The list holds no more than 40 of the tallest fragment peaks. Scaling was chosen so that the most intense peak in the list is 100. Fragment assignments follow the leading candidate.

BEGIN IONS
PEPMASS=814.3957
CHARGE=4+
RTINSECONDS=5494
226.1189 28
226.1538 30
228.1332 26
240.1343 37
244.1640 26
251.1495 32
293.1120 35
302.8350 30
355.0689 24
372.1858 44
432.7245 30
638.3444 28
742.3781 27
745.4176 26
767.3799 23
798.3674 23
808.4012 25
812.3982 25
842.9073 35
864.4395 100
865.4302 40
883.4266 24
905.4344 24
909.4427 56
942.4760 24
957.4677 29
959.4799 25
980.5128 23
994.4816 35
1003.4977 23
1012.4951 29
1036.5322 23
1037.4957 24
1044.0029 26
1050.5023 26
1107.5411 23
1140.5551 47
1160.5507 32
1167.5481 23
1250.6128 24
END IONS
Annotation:
432.7245 y7++
638.3444 y5
742.3781 b7-NH3
767.3799 y6
842.9073 y13++
864.4395 y7
905.4344 b8-NH3
1140.5551 y9
1250.6128 y10-H2O
Top candidate: VINDGLFYYEQDLWTEKFEPEYSQIK
Confidence: 60%
Other contenders: none

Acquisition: The sample analysed here came from Mus musculus. Experimental condition: strain: NRAS-mutated mouse melanoma cells; material: cultured melanoma cells; medium: HAM F-12 with 10% fetal bovine serum; extract: anti-ARAF immunoprecipitation, on-bead tryptic digest. Digestion enzyme: trypsin. Instrument = Q Exactive HF-X; fragmentation = HCD.